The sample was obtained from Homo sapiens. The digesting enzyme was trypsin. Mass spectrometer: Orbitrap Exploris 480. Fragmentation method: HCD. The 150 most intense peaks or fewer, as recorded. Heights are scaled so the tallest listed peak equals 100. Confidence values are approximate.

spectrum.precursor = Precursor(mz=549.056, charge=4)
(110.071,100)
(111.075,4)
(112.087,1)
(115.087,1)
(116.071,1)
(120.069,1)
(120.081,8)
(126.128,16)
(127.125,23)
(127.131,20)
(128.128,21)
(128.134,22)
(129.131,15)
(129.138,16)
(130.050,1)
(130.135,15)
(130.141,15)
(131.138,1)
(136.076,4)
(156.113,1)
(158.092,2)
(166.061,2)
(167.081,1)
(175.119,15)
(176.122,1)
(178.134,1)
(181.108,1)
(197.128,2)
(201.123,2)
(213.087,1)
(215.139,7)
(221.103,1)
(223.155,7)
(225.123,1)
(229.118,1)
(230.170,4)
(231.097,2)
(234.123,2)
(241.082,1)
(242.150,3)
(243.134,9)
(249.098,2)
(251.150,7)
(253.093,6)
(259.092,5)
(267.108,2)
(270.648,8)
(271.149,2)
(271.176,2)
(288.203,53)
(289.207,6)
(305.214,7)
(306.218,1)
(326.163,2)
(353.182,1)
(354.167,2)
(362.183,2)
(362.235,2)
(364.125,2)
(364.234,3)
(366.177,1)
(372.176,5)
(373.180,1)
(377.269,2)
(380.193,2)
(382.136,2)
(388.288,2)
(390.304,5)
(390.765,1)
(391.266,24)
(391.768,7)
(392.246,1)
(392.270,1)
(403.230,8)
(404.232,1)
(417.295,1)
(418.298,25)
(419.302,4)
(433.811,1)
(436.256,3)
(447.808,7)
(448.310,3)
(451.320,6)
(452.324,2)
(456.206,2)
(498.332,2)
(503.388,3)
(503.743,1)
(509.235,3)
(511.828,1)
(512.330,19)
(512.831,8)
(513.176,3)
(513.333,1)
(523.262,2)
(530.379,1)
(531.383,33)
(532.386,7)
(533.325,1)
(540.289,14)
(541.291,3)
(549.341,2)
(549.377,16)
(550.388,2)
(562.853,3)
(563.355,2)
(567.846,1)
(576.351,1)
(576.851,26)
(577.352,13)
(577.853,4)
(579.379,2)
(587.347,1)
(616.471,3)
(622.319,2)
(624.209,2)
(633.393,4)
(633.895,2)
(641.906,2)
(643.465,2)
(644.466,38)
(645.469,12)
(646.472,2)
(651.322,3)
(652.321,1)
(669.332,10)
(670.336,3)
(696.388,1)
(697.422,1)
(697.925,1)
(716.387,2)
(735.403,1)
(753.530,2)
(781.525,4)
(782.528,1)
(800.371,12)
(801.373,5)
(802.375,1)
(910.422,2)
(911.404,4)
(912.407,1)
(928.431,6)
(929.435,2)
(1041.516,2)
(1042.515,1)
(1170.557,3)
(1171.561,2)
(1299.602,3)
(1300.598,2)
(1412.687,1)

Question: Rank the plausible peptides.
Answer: (tmtpro)-LLLHLEELQMEHDIR
Confidence: firm, 99%

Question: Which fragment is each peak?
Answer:
Imm-H	110.071
y2	288.203
b3	644.466
b2	531.383
b7²⁺	576.851
b1	418.298
b4²⁺	391.266
reporter ion	127.125
reporter ion	128.134
reporter ion	128.128
reporter ion	127.131
b6²⁺	512.330
reporter ion	129.138
reporter ion	126.128
reporter ion	130.135
reporter ion	129.131
reporter ion	130.141
y1	175.119
y4	540.289
b7²⁺ isotope	577.352
y6	800.371
b3 isotope	645.469
y5	669.332
int LE	243.134
y3	403.230
y4²⁺	270.648
b6²⁺ isotope	512.831
int LH	251.150
b2 isotope	532.386
int LE-CO	215.139
int LH-CO	223.155
intact tag	305.214
b5²⁺	447.808
b4²⁺ isotope	391.768
y2 isotope	289.207
int HD	253.093
y7	928.431
a1	390.304
y6 isotope	801.373
int LEE	372.176
int EE	259.092
b8²⁺	633.393
y7-NH3	911.404
Imm-H isotope	111.075
b7²⁺ 2nd isotope	577.853
b1 isotope	419.302
b4	781.525
b5²⁺ isotope	448.310
y4 isotope	541.291
y5 isotope	670.336
int HLEE	509.235
y10	1299.602
a3	616.471
a2	503.388
int LQ	242.150
int LLH	364.234
y5-H2O	651.322
y9	1170.557
int MEHD	513.176
y7 isotope	929.435
b8²⁺ isotope	633.895
int EHD-H2O	364.125
y8	1041.516
int DI-CO	201.123
y2-NH3	271.176
y1-NH3	158.092
int EHD	382.136
int EE-CO	231.097
int HLE-H2O	362.183
y4²⁺ isotope	271.149
y9 isotope	1171.561
y7-H2O	910.422
y7-NH3²⁺	456.206
a4	753.530
int HLE	380.193
y5-H2O²⁺	326.163
y10 isotope	1300.598
int EH	267.108
b3 2nd isotope	646.472
int LEE-H2O	354.167
int EH-H2O	249.098
y4-NH3	523.262
y8 isotope	1042.515
int EE-H2O	241.082
y5-H2O isotope	652.321
b9²⁺ isotope	697.925
reporter ion	131.138
y6 2nd isotope	802.375
int LE-H2O	225.123
int LEE isotope	373.180
b4²⁺ 2nd isotope	392.270
b4 isotope	782.528
b6²⁺ 2nd isotope	513.333
b7-H2O²⁺	567.846
y11	1412.687
b9²⁺	697.422
int DI	229.118
Imm-R-NH3	112.087
y3 isotope	404.232
y7-NH3 isotope	912.407
int HDI	366.177
intact tag isotope	306.218
y1 isotope	176.122

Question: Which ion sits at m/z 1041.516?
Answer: The signal at m/z 1041.516 corresponds to y8, namely the last 8 residues (LQMEHDIR), charge 1+.

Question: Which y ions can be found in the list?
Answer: y1, y2, y3, y4, y5, y6, y7, y8, y9, y10 and y11.

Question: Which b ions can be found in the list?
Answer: b1, b2, b3, b4, b5, b6, b7, b8 and b9.